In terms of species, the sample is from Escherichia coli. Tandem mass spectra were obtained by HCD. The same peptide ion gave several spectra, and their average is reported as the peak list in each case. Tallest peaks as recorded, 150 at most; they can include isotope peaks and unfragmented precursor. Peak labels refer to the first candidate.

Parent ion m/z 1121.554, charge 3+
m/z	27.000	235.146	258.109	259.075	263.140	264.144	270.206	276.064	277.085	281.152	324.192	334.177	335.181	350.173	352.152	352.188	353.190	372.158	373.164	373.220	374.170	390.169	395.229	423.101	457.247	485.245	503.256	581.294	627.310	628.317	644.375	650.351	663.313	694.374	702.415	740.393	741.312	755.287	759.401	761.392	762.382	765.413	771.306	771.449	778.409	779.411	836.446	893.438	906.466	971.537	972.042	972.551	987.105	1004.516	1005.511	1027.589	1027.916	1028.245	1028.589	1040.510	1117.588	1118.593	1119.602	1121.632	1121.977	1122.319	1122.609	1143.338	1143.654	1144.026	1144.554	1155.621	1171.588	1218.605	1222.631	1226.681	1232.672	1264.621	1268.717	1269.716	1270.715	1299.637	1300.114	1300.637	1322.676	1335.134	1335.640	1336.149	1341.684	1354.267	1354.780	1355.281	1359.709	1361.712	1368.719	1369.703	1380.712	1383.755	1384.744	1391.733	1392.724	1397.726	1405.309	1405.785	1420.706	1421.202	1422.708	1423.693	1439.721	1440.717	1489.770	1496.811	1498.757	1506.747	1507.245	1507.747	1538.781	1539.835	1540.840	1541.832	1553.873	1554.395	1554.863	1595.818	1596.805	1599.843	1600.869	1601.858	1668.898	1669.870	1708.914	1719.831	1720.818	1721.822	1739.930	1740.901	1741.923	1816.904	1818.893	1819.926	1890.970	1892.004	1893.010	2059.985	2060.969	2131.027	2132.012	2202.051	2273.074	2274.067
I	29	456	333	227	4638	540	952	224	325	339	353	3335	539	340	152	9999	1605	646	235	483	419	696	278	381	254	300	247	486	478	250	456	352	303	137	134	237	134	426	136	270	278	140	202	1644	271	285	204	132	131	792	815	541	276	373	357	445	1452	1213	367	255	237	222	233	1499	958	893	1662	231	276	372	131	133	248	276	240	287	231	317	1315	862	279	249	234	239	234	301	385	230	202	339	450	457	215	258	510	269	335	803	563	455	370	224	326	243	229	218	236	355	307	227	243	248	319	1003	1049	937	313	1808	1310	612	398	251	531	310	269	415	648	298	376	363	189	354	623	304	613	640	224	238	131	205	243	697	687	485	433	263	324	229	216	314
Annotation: y6 644.375; y7 +N(+0.98) 759.401; y8 +F 906.466; y13 1397.726; y14 +T 1498.757; y15 +T 1599.843; y24++ 1299.637; y25++ +A 1335.134; y26++ +I 1391.733; b3 +Q(-17.03)LV 324.192; b4 +A 395.229; b6 +EG 581.294; b7 +I 694.374; b8 +A 765.413; b9 +A 836.446; b21++ 1040.510; y12-H2O 1322.676; y13-NH3 1380.712; y25++ 13C 1335.640; y25++ 13C2 1336.149; y15 13C 1600.869; y15 13C2 1601.858
Best candidate: Q(-17.03)LVAEGIAAIQC(+57.02)GAFHNTTGGLTYFN(+0.98)TTPLGR, 0.90
Calculated mass: 3361.6401 Da | Protein: Argininosuccinate synthase (argG, P0A6E4) | Order taken from the database: Q1-V3, E5-G6, I10-N17, L22-Y24, T27-R32